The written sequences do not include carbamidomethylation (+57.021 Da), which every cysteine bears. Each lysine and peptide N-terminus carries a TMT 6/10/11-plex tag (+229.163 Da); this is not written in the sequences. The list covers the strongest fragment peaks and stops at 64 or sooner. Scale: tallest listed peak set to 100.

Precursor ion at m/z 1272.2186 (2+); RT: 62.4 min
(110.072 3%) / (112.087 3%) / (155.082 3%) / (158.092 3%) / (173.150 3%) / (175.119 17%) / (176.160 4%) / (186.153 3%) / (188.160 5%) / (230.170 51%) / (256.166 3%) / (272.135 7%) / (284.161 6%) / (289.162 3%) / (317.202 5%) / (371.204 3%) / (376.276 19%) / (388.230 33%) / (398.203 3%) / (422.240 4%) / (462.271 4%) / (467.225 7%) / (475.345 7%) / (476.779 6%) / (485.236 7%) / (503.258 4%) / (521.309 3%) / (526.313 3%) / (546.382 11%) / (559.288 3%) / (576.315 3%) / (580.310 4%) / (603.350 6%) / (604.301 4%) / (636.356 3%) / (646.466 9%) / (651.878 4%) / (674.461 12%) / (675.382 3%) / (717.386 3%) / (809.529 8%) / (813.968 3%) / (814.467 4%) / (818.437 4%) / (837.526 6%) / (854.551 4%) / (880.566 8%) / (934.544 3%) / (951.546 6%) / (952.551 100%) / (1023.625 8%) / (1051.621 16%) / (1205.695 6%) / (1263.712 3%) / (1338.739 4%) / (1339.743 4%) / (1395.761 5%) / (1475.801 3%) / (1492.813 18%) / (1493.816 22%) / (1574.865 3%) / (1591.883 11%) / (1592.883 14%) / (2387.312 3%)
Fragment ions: immonium R-NH3 (112.087) | int(PG) (155.082) | y1-NH3 (158.092) | y1 (175.119) | tag ion (230.170) | y2-NH3 (272.135) | y2 (289.162) | b1 (317.202) | y3-NH3 (371.204) | y3 (388.230) | int(PPLN) (422.240) | int(PGPPL) (462.271) | y4 (503.258) | int(PPLNV) (521.309) | int(PGPPLN) (576.315) | y5 (604.301) | int(KYD) (636.356) | a2 (646.466) | b2 (674.461) | y6 (717.386) | a3 (809.529) | b11 2+ (813.968) | b11 2+ M+1 (814.467) | y7 (818.437) | b3 (837.526) | b4-H2O (934.544) | b4 (952.551) | a5 (1023.625) | b5 (1051.621) | b7 (1205.695) | prec-NH3 2+ (1263.712) | y12 (1338.739) | y12 M+1 (1339.743) | y13 (1395.761) | y14 (1492.813) | y14 M+1 (1493.816) | y15-NH3 (1574.865) | y15 (1591.883) | y15 M+1 (1592.883)
Call: SKYDVPGPPLNVTITDVNR
Certainty: near certain
Molecular formula: C108[13C]8H189N27[15N]2O34; Mass error: +2.6 ppm; Share of listed intensity explained: 76%; Protein match: Titin (Ttn, A2ASS6); Protein positions: 14975-14993; Organism: Mus musculus

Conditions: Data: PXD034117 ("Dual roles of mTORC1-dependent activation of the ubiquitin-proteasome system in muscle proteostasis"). The biological material was derived from Mus musculus. Conditions of this sample: material: skeletal muscle. Digestion of the proteins employed trypsin. Source instrument: Q Exactive HF.